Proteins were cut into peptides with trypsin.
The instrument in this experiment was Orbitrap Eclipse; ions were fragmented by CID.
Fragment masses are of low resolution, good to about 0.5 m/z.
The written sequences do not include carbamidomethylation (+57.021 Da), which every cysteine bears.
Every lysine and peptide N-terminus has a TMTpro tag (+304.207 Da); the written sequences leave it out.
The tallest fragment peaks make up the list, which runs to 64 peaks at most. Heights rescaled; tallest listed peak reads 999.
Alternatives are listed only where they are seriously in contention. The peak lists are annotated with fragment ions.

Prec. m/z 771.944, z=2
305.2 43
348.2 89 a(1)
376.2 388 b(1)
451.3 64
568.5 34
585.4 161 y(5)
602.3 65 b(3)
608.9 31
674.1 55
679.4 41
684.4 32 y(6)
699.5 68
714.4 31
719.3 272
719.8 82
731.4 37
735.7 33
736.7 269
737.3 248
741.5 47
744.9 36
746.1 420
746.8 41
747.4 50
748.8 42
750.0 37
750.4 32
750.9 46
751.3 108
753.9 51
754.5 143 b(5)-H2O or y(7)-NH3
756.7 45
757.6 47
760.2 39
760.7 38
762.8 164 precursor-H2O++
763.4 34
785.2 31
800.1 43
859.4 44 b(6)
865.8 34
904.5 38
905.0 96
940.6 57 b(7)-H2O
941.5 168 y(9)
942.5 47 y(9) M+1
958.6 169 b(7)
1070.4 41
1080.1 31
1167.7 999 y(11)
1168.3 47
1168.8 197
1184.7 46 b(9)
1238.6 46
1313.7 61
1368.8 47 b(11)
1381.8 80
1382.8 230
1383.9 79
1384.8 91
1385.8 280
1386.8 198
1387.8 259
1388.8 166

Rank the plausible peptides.
APEGLSVPEALR (0.99)

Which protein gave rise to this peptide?
Transcriptional regulator, TetR family (KY5_3407c, A0A291QAC8), residues 79 to 90.

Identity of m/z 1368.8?
Assignment for m/z 1368.8: b(11), i.e. the first 11 residues (APEGLSVPEAL), charge 1+.

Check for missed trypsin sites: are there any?
No.

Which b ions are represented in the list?
b1, b3, b6, b7, b9 and b11.